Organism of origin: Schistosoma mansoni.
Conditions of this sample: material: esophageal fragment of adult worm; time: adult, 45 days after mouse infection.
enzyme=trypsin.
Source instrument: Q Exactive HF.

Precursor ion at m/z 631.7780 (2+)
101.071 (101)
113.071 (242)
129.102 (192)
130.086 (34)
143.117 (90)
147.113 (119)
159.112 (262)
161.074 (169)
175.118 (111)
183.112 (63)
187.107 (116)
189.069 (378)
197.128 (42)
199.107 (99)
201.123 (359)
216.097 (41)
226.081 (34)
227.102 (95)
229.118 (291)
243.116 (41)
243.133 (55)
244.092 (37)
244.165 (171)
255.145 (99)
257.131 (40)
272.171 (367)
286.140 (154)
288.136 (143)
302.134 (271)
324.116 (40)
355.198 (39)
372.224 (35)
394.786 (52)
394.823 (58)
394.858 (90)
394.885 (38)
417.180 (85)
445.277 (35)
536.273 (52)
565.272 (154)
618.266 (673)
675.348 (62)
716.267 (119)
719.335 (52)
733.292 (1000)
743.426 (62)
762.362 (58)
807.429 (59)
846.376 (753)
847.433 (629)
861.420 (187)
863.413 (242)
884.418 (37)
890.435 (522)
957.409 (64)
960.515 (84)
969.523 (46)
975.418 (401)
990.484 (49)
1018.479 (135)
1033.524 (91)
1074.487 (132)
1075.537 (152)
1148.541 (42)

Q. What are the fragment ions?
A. a2 at 161.074, y1 at 175.118, b2 at 189.069, int(EP-CO) at 199.107, int(VE-CO) at 201.123, int(EP) at 227.102, int(VE) at 229.118, int(EL) at 243.133, y2-NH3 at 255.145, y2 at 272.171, int(LN[+0.9840]G) at 286.140, b3 at 288.136, b4 at 417.180, y5 at 618.266, y6-NH3 at 716.267, y6 at 733.292, y7 at 846.376, y8-H2O at 957.409, y8 at 975.418, y9 at 1074.487

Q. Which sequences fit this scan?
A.
- GMVELN[+0.9840]GC[+57.0215]EPR (99%)

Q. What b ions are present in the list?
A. b2, b3 and b4.

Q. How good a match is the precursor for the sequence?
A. Error in ppm: -1.3 (calculated m/z 631.7788).

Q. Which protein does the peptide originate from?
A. E1 ubiquitin-activating enzyme (A0A3Q0KRK3), residues 250 to 260.